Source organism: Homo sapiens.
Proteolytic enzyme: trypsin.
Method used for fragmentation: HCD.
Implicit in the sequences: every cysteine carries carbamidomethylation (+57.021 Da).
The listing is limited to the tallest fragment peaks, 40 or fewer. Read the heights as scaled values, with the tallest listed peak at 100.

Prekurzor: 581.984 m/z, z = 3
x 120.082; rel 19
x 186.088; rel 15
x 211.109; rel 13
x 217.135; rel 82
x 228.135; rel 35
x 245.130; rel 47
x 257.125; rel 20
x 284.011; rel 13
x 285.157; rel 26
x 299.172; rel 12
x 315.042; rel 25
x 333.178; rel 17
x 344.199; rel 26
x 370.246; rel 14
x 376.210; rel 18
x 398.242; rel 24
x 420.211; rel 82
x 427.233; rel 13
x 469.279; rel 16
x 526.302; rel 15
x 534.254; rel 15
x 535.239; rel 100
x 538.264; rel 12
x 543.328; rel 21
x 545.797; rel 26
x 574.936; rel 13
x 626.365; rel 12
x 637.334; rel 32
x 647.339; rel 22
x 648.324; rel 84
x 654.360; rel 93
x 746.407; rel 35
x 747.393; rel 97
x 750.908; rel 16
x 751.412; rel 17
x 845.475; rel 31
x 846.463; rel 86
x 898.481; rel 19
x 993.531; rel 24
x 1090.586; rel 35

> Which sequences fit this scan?
VQGIAGQPFVVLN(+0.98)SGEK
Confidence: near certain, 99%
Alternatives: none

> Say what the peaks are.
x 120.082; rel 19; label imm(F)
x 186.088; rel 15; label int QG
x 211.109; rel 13; label b2-NH3
x 217.135; rel 82; label int PF-CO
x 228.135; rel 35; label b2
x 245.130; rel 47; label int PF
x 257.125; rel 20; label int AGQ
x 284.011; rel 13; label n/a
x 285.157; rel 26; label b3
x 299.172; rel 12; label int QGI
x 315.042; rel 25; label n/a
x 333.178; rel 17; label y3
x 344.199; rel 26; label int PFV
x 370.246; rel 14; label a4
x 376.210; rel 18; label n/a
x 398.242; rel 24; label b4
x 420.211; rel 82; label y4
x 427.233; rel 13; label n/a
x 469.279; rel 16; label b5
x 526.302; rel 15; label b6
x 534.254; rel 15; label n/a
x 535.239; rel 100; label y5
x 538.264; rel 12; label n/a
x 543.328; rel 21; label n/a
x 545.797; rel 26; label y10^2
x 574.936; rel 13; label n/a
x 626.365; rel 12; label a7
x 637.334; rel 32; label b7-NH3
x 647.339; rel 22; label n/a
x 648.324; rel 84; label y6
x 654.360; rel 93; label b7
x 746.407; rel 35; label n/a
x 747.393; rel 97; label y7
x 750.908; rel 16; label n/a
x 751.412; rel 17; label b8
x 845.475; rel 31; label n/a
x 846.463; rel 86; label y8
x 898.481; rel 19; label b9
x 993.531; rel 24; label y9
x 1090.586; rel 35; label y10

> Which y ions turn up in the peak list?
y3, y4, y5, y6, y7, y8, y9 and y10.

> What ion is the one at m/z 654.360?
At m/z 654.360: b7, corresponding to the first 7 residues (VQGIAGQ), charge 1+.